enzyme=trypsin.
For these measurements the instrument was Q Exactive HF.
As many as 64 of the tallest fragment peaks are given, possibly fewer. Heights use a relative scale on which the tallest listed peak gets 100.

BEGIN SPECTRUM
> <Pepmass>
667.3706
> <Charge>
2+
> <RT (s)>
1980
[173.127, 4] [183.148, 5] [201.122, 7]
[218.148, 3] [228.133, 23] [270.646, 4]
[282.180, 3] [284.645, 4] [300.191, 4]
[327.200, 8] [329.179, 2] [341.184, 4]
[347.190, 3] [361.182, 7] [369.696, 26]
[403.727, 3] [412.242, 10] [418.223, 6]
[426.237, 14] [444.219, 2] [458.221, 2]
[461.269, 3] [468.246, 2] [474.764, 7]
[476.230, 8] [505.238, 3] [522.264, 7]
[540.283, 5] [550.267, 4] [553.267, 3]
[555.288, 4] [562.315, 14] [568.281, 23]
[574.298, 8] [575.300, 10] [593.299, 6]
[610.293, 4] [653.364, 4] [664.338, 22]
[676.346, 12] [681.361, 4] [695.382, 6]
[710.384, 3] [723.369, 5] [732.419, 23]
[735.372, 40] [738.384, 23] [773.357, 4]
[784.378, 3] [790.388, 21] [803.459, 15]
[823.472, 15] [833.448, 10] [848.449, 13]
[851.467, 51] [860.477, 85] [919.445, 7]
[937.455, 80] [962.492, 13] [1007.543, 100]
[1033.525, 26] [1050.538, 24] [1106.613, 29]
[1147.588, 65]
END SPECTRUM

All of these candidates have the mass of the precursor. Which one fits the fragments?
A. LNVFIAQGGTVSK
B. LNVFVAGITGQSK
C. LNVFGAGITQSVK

C

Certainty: 99%
Annotation: y4 = 461.269, y5 = 562.315, y7 = 732.419, y8 = 803.459, y9 = 860.477, y10 = 1007.543, y11 = 1106.613, b2 = 228.133, b3 = 327.200, int. NVF = 361.182